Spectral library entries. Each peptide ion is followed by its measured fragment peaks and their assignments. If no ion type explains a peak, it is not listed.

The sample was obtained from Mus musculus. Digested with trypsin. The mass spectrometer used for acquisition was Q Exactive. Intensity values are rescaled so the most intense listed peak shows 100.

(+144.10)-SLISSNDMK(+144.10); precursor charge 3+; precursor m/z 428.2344
104.053 9 immonium M
145.108 18 tag ion
201.123 5 internal IS
202.082 3 internal SN
204.146 6 a1
232.141 36 b1
260.136 6 y3-H2O^2+
291.215 92 y1
317.230 15 a2
327.215 7 b2-H2O
345.225 100 b2
422.255 32 y2
430.315 10 a3
458.310 21 b3
527.331 15 b4-H2O
537.284 8 y3
545.343 5 b4
614.364 3 b5-H2O
How sure: 99%

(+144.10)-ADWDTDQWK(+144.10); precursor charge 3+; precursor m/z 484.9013
101.071 5 immonium Q
145.109 21 tag ion
159.092 27 immonium W
188.150 6 a1
199.071 6 internal DT-H2O
216.146 10 b1
217.082 6 internal DT
230.637 8 y2-NH3^2+
291.215 100 y1
331.173 42 b2
460.268 8 y2-NH3
477.295 41 y2
489.258 10 a3
517.253 13 b3
587.342 5 y3-H2O
588.327 30 y3-NH3
632.280 48 b4
715.318 13 b5-H2O
848.355 9 b6
How sure: 90%

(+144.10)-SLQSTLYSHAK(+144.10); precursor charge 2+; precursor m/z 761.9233
110.071 18 immonium H
136.076 10 immonium Y
145.109 78 tag ion
204.146 14 a1
232.141 46 b1
291.215 100 y1
317.231 9 a2
345.224 29 b2
362.252 79 y2
445.290 11 a3
473.284 37 b3
499.311 39 y3
542.306 12 b4-H2O
560.318 9 b4
586.343 37 y4
643.356 21 b5-H2O
661.364 11 b5
749.406 23 y5
756.438 11 b6-H2O
774.451 13 b6
862.492 11 y6
963.536 12 y7
1050.574 18 y8
1161.604 8 b9
How sure: 99%

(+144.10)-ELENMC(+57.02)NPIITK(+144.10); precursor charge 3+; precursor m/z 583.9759
104.053 14 immonium M
133.043 15 immonium C(cam)
145.108 23 tag ion
183.149 28 internal PI-CO
211.144 12 internal PI
244.092 6 internal EN
246.157 6 a1
274.152 12 b1
275.081 6 internal C(+57.02)N
291.215 67 y1
358.245 6 y5^2+
387.236 14 b2
392.262 65 y2
505.346 79 y3
516.278 24 b3
602.326 6 a4
612.309 4 b4-H2O
618.431 19 y4
630.322 100 b4
673.341 6 y10-H2O^2+
715.484 35 y5
733.365 9 a5
761.361 30 b5
893.397 5 a6
921.394 10 b6
1035.436 23 b7
How sure: 99%

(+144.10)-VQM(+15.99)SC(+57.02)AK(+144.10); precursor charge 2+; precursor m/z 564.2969
133.043 7 immonium C(cam)
145.108 54 tag ion
216.183 19 a1
244.178 20 b1
274.187 7 y1-NH3
291.214 64 y1
362.252 25 y2
372.238 10 b2
455.274 9 b3-CH4SO
522.286 10 y3
532.294 100 precursor-CH4SO^2+
609.316 21 y4
692.352 30 y5-CH4SO
820.413 28 y6-CH4SO
How sure: 90%